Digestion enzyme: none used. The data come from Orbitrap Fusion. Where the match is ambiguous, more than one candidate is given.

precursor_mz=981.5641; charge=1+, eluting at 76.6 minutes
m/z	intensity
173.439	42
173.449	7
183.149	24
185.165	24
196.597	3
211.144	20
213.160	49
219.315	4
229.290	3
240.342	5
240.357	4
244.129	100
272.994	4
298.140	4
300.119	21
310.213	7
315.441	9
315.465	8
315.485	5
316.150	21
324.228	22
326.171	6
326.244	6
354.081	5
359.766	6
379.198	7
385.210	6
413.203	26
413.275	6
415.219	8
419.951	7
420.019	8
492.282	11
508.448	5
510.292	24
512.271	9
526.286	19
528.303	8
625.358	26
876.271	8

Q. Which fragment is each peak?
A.
y3	244.129
b2	213.160
b3	326.244
b4	413.275
b5	528.303
b6	625.358
b5-H2O	510.292
a2	185.165
internal PI-CO	183.149
internal PI	211.144
internal ISD-H2O	298.140
internal SDP	300.119
internal ISD	316.150
internal DPI	326.171
internal ISDP	413.203
internal VISD	415.219

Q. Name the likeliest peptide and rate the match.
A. LVISDPIPGA
How sure: 99%

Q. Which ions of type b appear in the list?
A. b2, b3, b4, b5 and b6.